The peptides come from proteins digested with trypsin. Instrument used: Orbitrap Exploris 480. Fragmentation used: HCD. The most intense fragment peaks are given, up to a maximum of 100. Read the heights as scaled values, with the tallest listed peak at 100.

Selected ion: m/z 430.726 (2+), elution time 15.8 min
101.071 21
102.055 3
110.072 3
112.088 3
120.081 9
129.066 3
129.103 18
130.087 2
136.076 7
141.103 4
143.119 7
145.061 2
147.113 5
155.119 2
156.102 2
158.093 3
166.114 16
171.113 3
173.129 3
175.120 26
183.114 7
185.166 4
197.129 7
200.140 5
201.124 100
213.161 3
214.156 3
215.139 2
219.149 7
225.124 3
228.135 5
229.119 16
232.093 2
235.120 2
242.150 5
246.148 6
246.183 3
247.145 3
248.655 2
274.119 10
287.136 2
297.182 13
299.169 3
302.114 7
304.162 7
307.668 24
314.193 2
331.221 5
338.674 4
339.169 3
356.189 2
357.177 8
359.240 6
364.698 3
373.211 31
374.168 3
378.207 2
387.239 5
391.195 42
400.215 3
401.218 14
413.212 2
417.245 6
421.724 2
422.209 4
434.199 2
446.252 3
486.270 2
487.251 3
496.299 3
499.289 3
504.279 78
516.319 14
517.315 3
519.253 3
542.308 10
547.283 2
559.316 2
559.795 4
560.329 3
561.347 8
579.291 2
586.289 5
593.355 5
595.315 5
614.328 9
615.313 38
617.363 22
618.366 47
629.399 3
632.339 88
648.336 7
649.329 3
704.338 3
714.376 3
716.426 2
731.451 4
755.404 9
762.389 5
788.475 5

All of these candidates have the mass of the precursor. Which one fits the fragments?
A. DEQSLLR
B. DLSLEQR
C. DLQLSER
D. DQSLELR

C
Matched b and y fragment ions: 2 for A, 4 for B, 8 for C and 4 for D.

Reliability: fairly confident, 90%
Matched peaks: 101.071 -> imm(Q); 102.055 -> imm(E); 112.088 -> imm(R-NH3); 158.093 -> y1-NH3; 175.120 -> y1; 201.124 -> a2; 214.156 -> int(LQ-CO); 229.119 -> b2; 242.150 -> int(LQ); 287.136 -> y2-NH3; 304.162 -> y2; 307.668 -> y5-H2O(2+); 339.169 -> b3-H2O; 357.177 -> b3; 364.698 -> y6-NH3(2+); 373.211 -> y6(2+); 374.168 -> y3-NH3; 391.195 -> y3; 421.724 -> parent-H2O(2+); 486.270 -> y4-H2O; 487.251 -> y4-NH3; 504.279 -> y4; 614.328 -> y5-H2O; 615.313 -> y5-NH3; 632.339 -> y5